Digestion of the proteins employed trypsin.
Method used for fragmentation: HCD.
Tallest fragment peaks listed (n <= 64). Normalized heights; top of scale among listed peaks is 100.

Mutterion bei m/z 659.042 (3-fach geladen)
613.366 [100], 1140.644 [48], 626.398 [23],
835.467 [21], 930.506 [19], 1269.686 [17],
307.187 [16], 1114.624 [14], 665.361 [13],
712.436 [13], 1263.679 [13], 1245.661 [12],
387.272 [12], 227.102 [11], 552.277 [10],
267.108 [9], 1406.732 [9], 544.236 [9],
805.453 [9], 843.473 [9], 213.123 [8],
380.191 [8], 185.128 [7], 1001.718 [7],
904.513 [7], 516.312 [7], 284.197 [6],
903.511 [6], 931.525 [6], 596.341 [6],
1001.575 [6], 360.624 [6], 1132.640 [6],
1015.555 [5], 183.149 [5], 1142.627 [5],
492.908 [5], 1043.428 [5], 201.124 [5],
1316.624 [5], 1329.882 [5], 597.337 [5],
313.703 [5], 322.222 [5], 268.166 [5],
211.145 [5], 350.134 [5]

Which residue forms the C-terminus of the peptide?
R, that is, arginine.

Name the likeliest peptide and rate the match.
VALATIHEPLSMVPELVR (confidence 0.99)

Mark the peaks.
mz,ion
183.15,int(PL-28)
185.13,int(AL)
201.12,int(LS)
211.15,int(PL)
227.10,int(EP)
267.11,int(HE)
284.20,b3
307.19,y5^2+
380.19,int(IHE)
387.27,y3
516.31,y4
596.34,y5-17
613.37,y5
712.44,y6
835.47,b8
843.47,y7
930.51,y8
1114.62,b11-18
1132.64,b11
1140.64,y10
1245.66,b12-18
1263.68,b12
1269.69,y11

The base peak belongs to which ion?
m/z 613.366 is assigned as y5, that is, the last 5 residues (PELVR), charge 1+.

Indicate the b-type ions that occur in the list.
b3, b8, b11 and b12.

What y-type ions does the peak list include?
y3, y4, y5, y6, y7, y8, y10 and y11.